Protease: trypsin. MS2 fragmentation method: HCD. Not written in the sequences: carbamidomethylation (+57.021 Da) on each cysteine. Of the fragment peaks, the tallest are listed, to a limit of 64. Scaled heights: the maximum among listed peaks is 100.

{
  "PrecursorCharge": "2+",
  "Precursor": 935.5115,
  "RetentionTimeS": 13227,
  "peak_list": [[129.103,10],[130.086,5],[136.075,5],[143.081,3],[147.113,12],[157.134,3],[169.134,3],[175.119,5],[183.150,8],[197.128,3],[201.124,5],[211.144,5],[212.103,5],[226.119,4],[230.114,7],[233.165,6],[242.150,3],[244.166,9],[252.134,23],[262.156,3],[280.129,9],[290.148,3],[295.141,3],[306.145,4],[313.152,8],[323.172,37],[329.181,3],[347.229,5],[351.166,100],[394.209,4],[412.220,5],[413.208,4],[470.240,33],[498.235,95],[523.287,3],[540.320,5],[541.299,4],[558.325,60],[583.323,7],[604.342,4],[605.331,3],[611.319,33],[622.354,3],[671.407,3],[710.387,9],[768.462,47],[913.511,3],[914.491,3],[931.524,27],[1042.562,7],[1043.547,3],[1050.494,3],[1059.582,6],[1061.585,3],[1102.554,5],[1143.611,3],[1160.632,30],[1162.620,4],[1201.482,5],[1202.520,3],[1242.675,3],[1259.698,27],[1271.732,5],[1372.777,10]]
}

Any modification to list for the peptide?
Affirmative: cyclisation to pyroglutamate on the N-terminus.

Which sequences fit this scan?
1) [Gln->pyro-Glu]-QPAAFIVTQYPLPNTVK	99%

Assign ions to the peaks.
[(129.103, "y1-H2O"), (130.086, "y1-NH3"), (136.075, "imm. Y"), (143.081, "int. AA"), (147.113, "y1"), (183.150, "int. PL-CO"), (201.124, "int. VT"), (211.144, "int. PL"), (212.103, "int. PN"), (230.114, "int. TQ"), (252.134, "a3"), (280.129, "b3"), (290.148, "int. AAF"), (295.141, "int. PNT-H2O"), (313.152, "int. PNT"), (323.172, "a4"), (329.181, "int. VTQ"), (347.229, "y3"), (351.166, "b4"), (412.220, "int. PNTV"), (470.240, "a5"), (498.235, "b5"), (523.287, "int. PLPNT"), (540.320, "y5-H2O"), (541.299, "y5-NH3"), (558.325, "y5"), (583.323, "a6"), (611.319, "b6"), (622.354, "int. PLPNTV"), (671.407, "y6"), (710.387, "b7"), (768.462, "y7"), (913.511, "y8-H2O"), (914.491, "y8-NH3"), (931.524, "y8"), (1042.562, "y9-NH3"), (1059.582, "y9"), (1102.554, "b10"), (1143.611, "y10-NH3"), (1160.632, "y10"), (1242.675, "y11-NH3"), (1259.698, "y11"), (1372.777, "y12")]

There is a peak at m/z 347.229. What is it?
That's y3 at m/z 347.229, in other words the last 3 residues (TVK), charge 1+.

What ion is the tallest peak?
For m/z 351.166, the assignment is b4: the first 4 residues (QPAA), charge 1+.

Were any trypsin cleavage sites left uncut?
Count: 0.